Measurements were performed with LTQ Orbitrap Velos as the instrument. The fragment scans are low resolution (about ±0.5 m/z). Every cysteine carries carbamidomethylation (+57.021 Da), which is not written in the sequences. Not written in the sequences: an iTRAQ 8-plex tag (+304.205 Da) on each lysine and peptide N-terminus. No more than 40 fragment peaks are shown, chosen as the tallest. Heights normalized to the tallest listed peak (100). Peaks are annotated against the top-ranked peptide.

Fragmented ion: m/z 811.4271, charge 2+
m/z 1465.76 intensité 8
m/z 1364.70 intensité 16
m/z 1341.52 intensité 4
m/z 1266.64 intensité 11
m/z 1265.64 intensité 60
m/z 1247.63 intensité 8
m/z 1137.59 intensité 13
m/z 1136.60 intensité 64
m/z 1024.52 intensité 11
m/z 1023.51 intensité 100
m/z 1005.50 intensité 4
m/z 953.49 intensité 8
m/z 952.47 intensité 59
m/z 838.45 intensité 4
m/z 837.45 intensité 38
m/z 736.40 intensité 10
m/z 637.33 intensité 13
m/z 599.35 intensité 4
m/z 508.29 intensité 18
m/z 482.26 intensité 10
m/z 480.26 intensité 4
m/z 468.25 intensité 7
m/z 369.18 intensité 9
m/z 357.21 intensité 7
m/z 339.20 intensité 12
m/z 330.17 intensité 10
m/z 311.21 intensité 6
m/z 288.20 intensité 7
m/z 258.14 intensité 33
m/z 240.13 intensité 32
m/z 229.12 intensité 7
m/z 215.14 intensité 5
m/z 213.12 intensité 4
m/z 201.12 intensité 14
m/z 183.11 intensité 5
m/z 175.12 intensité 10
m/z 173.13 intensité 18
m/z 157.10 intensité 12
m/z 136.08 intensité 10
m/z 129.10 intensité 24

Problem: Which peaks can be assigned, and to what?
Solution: 175.12: y1 +R, 288.20: y2 +L, 952.47: y8, 1023.51: y9 +A, 1136.60: y10 +L, 599.35: b2 +T[Phospho]L, 157.10: y1-H2O, 369.18: y3-H2O, 1005.50: y9-H2O, 136.08: Imm-Y, 953.49: y8 iso1, 1024.52: y9 iso1

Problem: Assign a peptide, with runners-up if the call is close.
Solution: T[Phospho]LALSSDYVLR
Certainty: 98%
Could also be: none close